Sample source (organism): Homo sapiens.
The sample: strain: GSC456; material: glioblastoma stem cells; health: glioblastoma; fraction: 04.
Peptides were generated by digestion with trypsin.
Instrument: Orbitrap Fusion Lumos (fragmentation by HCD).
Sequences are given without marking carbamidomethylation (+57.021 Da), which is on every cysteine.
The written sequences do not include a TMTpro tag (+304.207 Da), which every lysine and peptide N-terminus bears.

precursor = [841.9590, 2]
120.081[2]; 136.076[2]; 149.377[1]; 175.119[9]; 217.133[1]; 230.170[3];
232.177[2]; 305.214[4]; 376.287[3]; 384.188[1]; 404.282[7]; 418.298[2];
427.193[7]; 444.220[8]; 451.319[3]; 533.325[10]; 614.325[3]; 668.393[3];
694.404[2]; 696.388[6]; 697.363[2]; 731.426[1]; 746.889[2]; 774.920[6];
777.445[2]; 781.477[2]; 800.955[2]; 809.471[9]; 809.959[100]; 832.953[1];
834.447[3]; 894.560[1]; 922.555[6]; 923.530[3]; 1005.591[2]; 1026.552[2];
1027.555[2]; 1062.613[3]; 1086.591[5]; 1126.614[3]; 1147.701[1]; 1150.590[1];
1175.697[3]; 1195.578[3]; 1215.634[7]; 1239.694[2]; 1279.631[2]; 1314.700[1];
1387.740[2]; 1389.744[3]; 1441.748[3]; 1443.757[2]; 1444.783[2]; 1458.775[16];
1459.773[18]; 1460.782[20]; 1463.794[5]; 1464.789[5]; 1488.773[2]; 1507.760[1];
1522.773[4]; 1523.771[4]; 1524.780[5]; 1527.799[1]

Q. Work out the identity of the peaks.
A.
809.959 parent-CH4SO++
533.325 b2+
809.471 b4+
175.119 y1+
444.220 y4+
427.193 y4-NH3+
1215.634 y11-CH4SO+
404.282 b1+
696.388 b3+
922.555 b5+
1086.591 y10-CH4SO+
305.214 tag ion
1062.613 b7-CH4SO+
376.287 a1+
614.325 y6+
668.393 a3+
1175.697 b8-CH4SO+
923.530 y9-CH4SO+
1126.614 b7+
136.076 imm Y
1279.631 y11+
1005.591 b6-CH4SO+
697.363 y7-CH4SO+
1239.694 b8+
781.477 a4+
832.953 parent-H2O++
894.560 a5+
1150.590 y10+

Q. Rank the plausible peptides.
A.
- VEYLLM[Oxidation]GIPGDR | 0.99

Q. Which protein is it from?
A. UV excision repair protein RAD23 homolog B (RAD23B, P54727), residues 222 to 233.

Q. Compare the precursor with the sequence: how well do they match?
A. Since the calculated m/z is 841.9590, the error works out to 0.0 ppm.

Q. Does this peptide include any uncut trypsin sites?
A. Count: 0.